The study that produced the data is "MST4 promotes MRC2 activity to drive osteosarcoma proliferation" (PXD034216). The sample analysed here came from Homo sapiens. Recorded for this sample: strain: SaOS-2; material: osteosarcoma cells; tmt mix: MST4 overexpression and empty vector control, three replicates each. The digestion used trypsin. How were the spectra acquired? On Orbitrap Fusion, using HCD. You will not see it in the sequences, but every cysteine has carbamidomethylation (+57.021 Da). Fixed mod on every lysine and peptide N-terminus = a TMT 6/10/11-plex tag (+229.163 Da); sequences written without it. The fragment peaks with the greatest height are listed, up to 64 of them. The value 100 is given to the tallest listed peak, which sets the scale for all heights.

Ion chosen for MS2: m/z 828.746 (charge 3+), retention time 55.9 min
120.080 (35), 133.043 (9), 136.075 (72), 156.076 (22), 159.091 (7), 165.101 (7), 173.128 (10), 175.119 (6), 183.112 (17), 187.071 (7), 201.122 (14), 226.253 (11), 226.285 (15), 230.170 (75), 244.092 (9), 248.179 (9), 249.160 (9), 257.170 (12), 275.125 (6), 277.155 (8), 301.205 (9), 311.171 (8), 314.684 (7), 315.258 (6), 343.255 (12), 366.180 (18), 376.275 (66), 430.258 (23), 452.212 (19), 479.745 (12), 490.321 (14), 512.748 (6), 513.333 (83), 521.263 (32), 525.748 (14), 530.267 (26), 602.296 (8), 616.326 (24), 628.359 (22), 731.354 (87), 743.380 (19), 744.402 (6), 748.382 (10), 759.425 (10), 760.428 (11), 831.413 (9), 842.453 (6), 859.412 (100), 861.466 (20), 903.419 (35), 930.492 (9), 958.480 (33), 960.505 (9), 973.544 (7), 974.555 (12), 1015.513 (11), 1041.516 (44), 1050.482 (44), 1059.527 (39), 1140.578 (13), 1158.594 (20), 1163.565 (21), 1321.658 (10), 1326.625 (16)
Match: AEWDQVTVYLFCDDHK
Estimated probability: 99%
Modifications: only the fixed ones; Elemental formula: C107[13C]8H168N24[15N]2O33S; Calculated monoisotopic mass: 2483.2197 Da; Share of listed intensity explained: 74%; Cleavages seen: 14 of 15; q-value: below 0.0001; Source protein: Ribosomal biogenesis protein LAS1L (LAS1L, Q9Y4W2); Organism: Homo sapiens; Observed mass: 2483.216 Da
Annotation:
  859.412 b_5
  731.354 b_4
  513.333 y_2
  230.170 intact tag
  136.075 immonium Y
  376.275 y_1
  1041.516 b_7-H2O
  1050.482 y_6
  1059.527 b_7
  903.419 y_5
  120.080 immonium F
  958.480 b_6
  616.326 b_3
  628.359 y_3
  1163.565 y_7
  1158.594 b_8
  743.380 y_4
  452.212 y_5(2+)
  183.112 internal-VT-H2O
  1326.625 y_8
  525.748 y_6(2+)
  201.122 internal-VT
  1140.578 b_8-H2O
  257.170 y_2(2+)
  173.128 internal-VT-CO
  1321.658 b_9
  301.205 b_1
  244.092 internal-DQ
  831.413 a_5
  133.043 immonium C(cam)
  930.492 a_6
  249.160 internal-YL-CO
  277.155 internal-YL
  159.091 immonium W
  314.684 y_3(2+)